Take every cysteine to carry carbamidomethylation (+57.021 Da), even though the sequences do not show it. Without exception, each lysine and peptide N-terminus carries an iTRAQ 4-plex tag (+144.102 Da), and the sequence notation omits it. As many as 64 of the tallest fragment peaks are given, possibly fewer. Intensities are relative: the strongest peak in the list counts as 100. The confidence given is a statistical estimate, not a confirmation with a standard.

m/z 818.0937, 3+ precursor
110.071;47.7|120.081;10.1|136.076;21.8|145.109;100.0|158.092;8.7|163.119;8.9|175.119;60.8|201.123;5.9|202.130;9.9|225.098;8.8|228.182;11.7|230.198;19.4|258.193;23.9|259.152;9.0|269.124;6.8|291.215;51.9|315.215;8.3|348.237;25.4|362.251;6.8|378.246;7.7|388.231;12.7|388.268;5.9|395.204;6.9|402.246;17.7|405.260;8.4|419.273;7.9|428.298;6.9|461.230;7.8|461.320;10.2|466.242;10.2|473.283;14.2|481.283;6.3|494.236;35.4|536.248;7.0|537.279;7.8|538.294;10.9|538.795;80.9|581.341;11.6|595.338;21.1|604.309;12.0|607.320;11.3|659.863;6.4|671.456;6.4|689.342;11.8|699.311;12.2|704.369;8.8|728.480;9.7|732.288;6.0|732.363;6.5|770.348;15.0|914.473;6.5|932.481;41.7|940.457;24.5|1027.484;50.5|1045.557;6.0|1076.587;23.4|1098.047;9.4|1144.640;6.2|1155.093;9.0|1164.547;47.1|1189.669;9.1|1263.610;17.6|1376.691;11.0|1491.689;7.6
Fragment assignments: 175.119: y1 +R, 536.248: y4 +TME, 699.311: y5 +Y, 770.348: y6 +A, 940.457: y8 +GL, 1027.484: y9 +S, 1164.547: y10 +H, 1263.610: y11 +V, 1376.691: y12 +I, 1098.047: y19++, 732.363: y19+++, 258.193: b1 +I, 402.246: b3 +SG, 473.283: b4 +A, 481.283: b7++ +SEK, 1076.587: b8 +D, 538.795: b8++, 1189.669: b9 +I, 595.338: b9++, 158.092: y1-NH3, 230.198: a1, 225.098: int. HS, 388.231: int. KD, 395.204: int. HSGL, 604.309: int. SEKD, 110.071: imm. H, 136.076: imm. Y, 145.109: tag ion
Peptide call: ISGASEKDIVHSGLAYTMER (confidence 0.99)
PTMs: only the fixed ones
Calculated mass: 2451.2671 Da
Precursor error: -3.2 ppm
Matched intensity: 62%
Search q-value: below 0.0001
Protein match: Glutamate dehydrogenase 1, mitochondrial (Glud1, P26443)
Observed mass: 2451.259 Da
Order taken from the database: S2-G3, S5-K7, G13-L14, T17-E19

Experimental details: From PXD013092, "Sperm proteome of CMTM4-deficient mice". Taxon: Mus musculus. Recorded for this sample: material: sperm; itraq mix: Cmtm4 knockout and wild type. Protease for the digest: trypsin. The mass spectrometer was Q Exactive.